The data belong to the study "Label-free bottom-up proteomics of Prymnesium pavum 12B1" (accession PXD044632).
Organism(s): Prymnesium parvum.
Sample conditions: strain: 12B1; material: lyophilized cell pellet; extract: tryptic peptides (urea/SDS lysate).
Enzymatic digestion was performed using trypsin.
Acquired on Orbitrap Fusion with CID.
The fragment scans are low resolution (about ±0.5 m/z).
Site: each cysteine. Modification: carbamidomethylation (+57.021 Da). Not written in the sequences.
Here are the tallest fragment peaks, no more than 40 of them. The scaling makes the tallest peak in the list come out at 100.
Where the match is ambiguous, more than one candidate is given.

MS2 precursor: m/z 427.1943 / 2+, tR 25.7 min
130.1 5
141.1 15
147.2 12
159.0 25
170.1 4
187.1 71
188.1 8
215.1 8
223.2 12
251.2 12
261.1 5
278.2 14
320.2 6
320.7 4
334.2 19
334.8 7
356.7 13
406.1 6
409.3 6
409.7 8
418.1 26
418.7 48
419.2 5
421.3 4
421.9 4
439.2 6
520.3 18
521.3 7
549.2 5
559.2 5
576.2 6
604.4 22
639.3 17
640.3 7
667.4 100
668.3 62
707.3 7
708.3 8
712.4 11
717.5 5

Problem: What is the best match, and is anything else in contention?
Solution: GEFNQMK
Confidence in the match: 99%

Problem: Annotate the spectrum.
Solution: 130.1 y1-17 | 147.2 y1 | 159.0 a2 | 170.1 b2-17 | 187.1 b2 | 278.2 y2 | 334.2 b3 | 418.1 p-18^2+ | 520.3 y4 | 521.3 y4 isotope | 559.2 b5-17 | 576.2 b5 | 667.4 y5 | 707.3 b6